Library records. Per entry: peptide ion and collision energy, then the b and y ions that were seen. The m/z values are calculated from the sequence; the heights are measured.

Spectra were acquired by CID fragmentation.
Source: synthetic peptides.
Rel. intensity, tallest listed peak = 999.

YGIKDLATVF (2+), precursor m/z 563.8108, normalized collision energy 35
166.086 : 193 = y(1)
265.155 : 258 = y(2)
334.176 : 32 = b(3)
366.202 : 64 = y(3)
431.737 : 161 = b(8)^2+
437.239 : 129 = y(4)
462.271 : 64 = b(4)
481.271 : 999 = b(9)^2+
482.279 : 97 = y(9)^2+
690.382 : 97 = b(6)
761.419 : 226 = b(7)
793.445 : 64 = y(7)
862.467 : 774 = b(8)
961.535 : 870 = b(9)

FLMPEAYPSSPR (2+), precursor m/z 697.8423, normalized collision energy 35
261.160 : 180 = b(2)
272.172 : 40 = y(2)
359.204 : 10 = y(3)
392.200 : 100 = b(3)
446.236 : 10 = y(4)
502.246 : 779 = y(9)^2+
543.289 : 390 = y(5)
567.766 : 639 = y(10)^2+
618.296 : 20 = b(5)
624.308 : 10 = y(11)^2+
689.333 : 150 = b(6)
706.352 : 120 = y(6)
777.389 : 80 = y(7)
852.396 : 190 = b(7)
906.432 : 30 = y(8)
1003.484 : 999 = y(9)
1123.513 : 20 = b(10)
1134.525 : 100 = y(10)
1220.566 : 10 = b(11)

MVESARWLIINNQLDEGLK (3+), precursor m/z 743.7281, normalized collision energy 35
231.116 : 42 = b(2)
260.197 : 28 = y(2)
317.218 : 84 = y(3)
360.159 : 42 = b(3)
401.719 : 42 = y(7)^2+
430.708 : 56 = b(7)^2+
446.261 : 141 = y(4)
447.191 : 98 = b(4)
458.740 : 42 = y(8)^2+
487.250 : 422 = b(8)^2+
515.762 : 324 = y(9)^2+
518.228 : 84 = b(5)
543.792 : 929 = b(9)^2+
561.288 : 310 = y(5)
572.304 : 310 = y(10)^2+
600.334 : 676 = b(10)^2+
628.846 : 211 = y(11)^2+
657.355 : 225 = b(11)^2+
674.372 : 647 = y(6)
685.388 : 155 = y(12)^2+
714.377 : 394 = b(12)^2+
778.428 : 520 = y(13)^2+
802.430 : 422 = y(7)
834.948 : 352 = b(14)^2+
856.478 : 295 = y(14)^2+
860.408 : 183 = b(7)
891.997 : 169 = y(15)^2+
892.462 : 352 = b(15)^2+
916.473 : 436 = y(8)
935.513 : 253 = y(16)^2+
956.983 : 141 = b(16)^2+
973.492 : 450 = b(8)
985.494 : 211 = b(17)^2+
1000.034 : 999 = y(17)^2+
1030.516 : 703 = y(9)
1042.036 : 971 = b(18)^2+
1049.568 : 239 = y(18)^2+
1086.576 : 661 = b(9)
1143.600 : 310 = y(10)
1199.661 : 253 = b(10)
1256.684 : 211 = y(11)
1313.703 : 56 = b(11)

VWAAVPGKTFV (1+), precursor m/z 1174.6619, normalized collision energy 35
428.229 : 50 = b(4)
494.297 : 10 = y(4)
527.298 : 70 = b(5)
648.372 : 999 = y(6)
747.440 : 60 = y(7)
809.467 : 10 = b(8)
818.477 : 40 = y(8)
889.514 : 40 = y(9)
910.515 : 140 = b(9)
1057.583 : 90 = b(10)
1075.594 : 20 = y(10)

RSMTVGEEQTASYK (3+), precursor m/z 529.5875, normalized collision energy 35
188.094 : 83 = b(3)^2+
244.140 : 42 = b(2)
288.152 : 83 = b(5)^2+
310.176 : 250 = y(2)
316.663 : 166 = b(6)^2+
349.179 : 208 = y(6)^2+
375.181 : 83 = b(3)
381.184 : 541 = b(7)^2+
397.208 : 874 = y(3)
413.701 : 333 = y(7)^2+
445.705 : 999 = b(8)^2+
468.245 : 624 = y(4)
476.229 : 333 = b(4)
478.222 : 125 = y(8)^2+
506.733 : 583 = y(9)^2+
509.735 : 833 = b(9)^2+
556.267 : 83 = y(10)^2+
560.259 : 791 = b(10)^2+
569.293 : 583 = y(5)
575.297 : 999 = b(5)
595.777 : 874 = b(11)^2+
632.318 : 500 = b(6)
639.293 : 416 = b(12)^2+
672.311 : 83 = y(12)^2+
697.352 : 666 = y(6)
720.825 : 208 = b(13)^2+
761.361 : 416 = b(7)
826.394 : 291 = y(7)
890.404 : 125 = b(8)
955.437 : 42 = y(8)
1012.458 : 83 = y(9)

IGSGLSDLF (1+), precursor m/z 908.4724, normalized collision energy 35
279.170 : 14 = y(2)
315.166 : 70 = b(4)
428.250 : 113 = b(5)
481.229 : 253 = y(4)
515.282 : 56 = b(6)
594.313 : 520 = y(5)
630.309 : 760 = b(7)
651.335 : 56 = y(6)
738.367 : 169 = y(7)
743.393 : 999 = b(8)
795.388 : 84 = y(8)

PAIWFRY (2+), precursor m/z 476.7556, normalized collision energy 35
169.097 : 450 = b(2)
282.181 : 260 = b(3)
338.182 : 50 = y(2)
386.219 : 260 = b(6)^2+
392.711 : 50 = y(5)^2+
468.261 : 130 = b(4)
485.251 : 310 = y(3)
615.329 : 20 = b(5)
671.330 : 999 = y(4)
771.430 : 20 = b(6)
784.414 : 769 = y(5)
855.451 : 200 = y(6)

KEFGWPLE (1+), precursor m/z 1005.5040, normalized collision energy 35
358.197 : 110 = y(3)
405.213 : 20 = b(3)
462.235 : 10 = b(4)
544.277 : 50 = y(4)
601.298 : 40 = y(5)
648.314 : 999 = b(5)
745.367 : 50 = b(6)
748.366 : 50 = y(6)
858.451 : 320 = b(7)
877.409 : 20 = y(7)